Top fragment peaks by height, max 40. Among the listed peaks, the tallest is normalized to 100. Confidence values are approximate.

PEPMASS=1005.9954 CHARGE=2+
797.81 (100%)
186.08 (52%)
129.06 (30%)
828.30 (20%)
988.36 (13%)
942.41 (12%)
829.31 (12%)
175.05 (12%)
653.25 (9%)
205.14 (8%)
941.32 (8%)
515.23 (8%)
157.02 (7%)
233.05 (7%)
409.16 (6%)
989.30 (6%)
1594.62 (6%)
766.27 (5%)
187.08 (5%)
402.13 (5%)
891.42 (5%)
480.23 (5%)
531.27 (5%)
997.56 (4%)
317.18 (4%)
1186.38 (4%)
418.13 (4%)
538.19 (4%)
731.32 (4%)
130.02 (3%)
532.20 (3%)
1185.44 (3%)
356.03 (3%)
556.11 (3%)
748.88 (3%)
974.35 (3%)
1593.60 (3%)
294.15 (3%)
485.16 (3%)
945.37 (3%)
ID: TMGKPPVDDEIPAEEQVR
ID confidence: 45%
Other possibilities: TMGKPPVDEDIPAEEQVR (prob. 45%)
The evidence is split between these peptides.
What each peak is, assuming the first: 157.02 (y(1)-H2O), 175.05 (y(1)), 205.14 (a(2)), 233.05 (b(2)), 402.13 (y(3)), 418.13 (b(4)), 515.23 (b(5)), 531.27 (y(4)), 731.32 (y(6)), 748.88 (y(13) 2+), 797.81 (y(14) 2+), 828.30 (y(7)), 829.31 (y(7) isotope), 941.32 (b(9) or y(8)), 1185.44 (y(10)), 1593.60 (y(14))

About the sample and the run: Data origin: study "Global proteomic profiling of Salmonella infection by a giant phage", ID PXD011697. Origin (species): Salmonella phage SPN3US. Protein cleavage by trypsin. Note that the instrument was Orbitrap Fusion Lumos. Fragment tolerance: 0.5 m/z.